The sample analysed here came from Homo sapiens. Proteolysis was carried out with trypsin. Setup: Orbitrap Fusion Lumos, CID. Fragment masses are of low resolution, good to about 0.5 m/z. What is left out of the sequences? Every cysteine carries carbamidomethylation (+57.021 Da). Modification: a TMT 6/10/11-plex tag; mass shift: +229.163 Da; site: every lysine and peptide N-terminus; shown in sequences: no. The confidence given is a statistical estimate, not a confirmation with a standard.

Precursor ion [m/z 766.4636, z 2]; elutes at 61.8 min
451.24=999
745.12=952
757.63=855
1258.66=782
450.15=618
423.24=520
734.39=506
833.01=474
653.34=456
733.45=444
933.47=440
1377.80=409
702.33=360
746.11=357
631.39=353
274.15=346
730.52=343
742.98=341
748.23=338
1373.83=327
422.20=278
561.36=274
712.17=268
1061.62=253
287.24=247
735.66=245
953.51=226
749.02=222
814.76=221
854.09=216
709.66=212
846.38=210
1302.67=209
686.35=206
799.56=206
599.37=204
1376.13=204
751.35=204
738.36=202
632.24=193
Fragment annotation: 287.24 = b1, 561.36 = y3, 599.37 = b4, 686.35 = b5, 733.45 = y5, 757.63 = prec-H2O^2, 799.56 = b6, 846.38 = y6, 933.47 = y7, 953.51 = b8-H2O, 1061.62 = y8
Candidate peptides: {"GALQSITAGQK": "very high"}
Precursor mass error: -0.6 ppm; Matched intensity: 24%; Bond coverage: 6 of 10; Protein match: Lysine-specific demethylase 4A (KDM4A, O75164); Position in protein: 894-904; Taxon: Homo sapiens; Order taken from the database: A2-L3, T7-A8, G9-K11